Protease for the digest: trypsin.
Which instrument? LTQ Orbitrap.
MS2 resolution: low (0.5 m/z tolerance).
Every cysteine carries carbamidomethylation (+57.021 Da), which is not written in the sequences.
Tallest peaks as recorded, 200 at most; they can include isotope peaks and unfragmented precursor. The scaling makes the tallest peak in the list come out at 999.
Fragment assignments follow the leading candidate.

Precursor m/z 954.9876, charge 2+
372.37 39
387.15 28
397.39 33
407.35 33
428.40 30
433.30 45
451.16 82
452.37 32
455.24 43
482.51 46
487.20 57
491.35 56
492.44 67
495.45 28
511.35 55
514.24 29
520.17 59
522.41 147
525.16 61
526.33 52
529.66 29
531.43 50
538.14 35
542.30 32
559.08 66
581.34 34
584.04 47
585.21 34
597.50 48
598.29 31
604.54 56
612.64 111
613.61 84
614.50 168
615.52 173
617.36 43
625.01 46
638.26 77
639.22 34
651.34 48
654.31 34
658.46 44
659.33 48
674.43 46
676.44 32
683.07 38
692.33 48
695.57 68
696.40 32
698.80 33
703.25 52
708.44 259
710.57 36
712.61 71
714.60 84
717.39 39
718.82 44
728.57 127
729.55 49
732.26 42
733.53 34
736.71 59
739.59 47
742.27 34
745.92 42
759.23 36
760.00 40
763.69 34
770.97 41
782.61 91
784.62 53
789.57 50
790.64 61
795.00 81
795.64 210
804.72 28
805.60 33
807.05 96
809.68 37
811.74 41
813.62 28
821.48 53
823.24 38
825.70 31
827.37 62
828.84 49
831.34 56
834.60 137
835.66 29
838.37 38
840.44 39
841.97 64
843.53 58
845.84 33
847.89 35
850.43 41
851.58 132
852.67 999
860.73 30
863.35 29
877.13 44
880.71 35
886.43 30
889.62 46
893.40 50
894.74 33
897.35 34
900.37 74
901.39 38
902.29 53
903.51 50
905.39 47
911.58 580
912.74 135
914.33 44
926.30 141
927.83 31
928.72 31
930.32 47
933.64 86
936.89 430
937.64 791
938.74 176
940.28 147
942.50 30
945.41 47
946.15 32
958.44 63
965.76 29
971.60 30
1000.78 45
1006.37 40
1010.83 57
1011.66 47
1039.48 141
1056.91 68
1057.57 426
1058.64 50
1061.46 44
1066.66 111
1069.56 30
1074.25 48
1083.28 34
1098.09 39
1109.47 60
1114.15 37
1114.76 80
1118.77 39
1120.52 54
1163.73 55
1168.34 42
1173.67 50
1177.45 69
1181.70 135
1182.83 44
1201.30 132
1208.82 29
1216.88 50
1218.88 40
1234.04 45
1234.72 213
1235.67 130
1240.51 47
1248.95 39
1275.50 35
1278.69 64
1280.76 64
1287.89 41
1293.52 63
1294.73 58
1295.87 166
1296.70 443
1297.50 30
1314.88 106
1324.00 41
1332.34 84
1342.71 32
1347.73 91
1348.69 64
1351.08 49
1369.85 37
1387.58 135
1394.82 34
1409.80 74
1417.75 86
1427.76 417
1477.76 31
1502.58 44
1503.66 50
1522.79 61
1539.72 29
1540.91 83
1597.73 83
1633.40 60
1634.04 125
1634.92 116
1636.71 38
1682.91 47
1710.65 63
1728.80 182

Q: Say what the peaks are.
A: y3 +LLR(+6) at 407.35 | y4 +D at 522.41 | y6 +GE at 708.44 | y7 +S at 795.64 | y8 +G at 852.67 | y10 +DV at 1066.66 | y11 +D at 1181.70 | y12 +D at 1296.70 | y13 +M at 1427.76 | y13(2+) at 714.60 | y14 +L at 1540.91 | y16 +AA at 1682.91 | b5 at 482.51 | b7 +MD at 728.57 | b8 +D at 843.53 | b9 +D at 958.44 | b10 +V at 1057.57 | b14 at 1387.58 | b17 +DLL at 1728.80 | y8-H2O at 834.60 | y9-H2O at 933.64 | y12-H2O at 1278.69 | y14-H2O at 1522.79 | b10-H2O at 1039.48 | b16-H2O at 1597.73 | b7 M+1 at 729.55 | y8-H2O M+1 at 835.66 | b10 M+1 at 1058.64 | y11 M+1 at 1182.83 | y12 M+1 at 1297.50

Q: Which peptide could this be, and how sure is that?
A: {"LLAALMDDDVGSGEDLLR(+6)": 0.99}

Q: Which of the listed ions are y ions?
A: y3, y4, y6, y7, y8, y10, y11, y12, y13, y14 and y16.

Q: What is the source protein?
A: Talin-2 (Tln2, Q71LX4), residues 597 to 614.

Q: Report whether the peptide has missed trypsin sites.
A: The peptide contains none.

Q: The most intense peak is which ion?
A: The annotation at m/z 852.67 is y8, which stands for the last 8 residues (GSGEDLLR), charge 1+.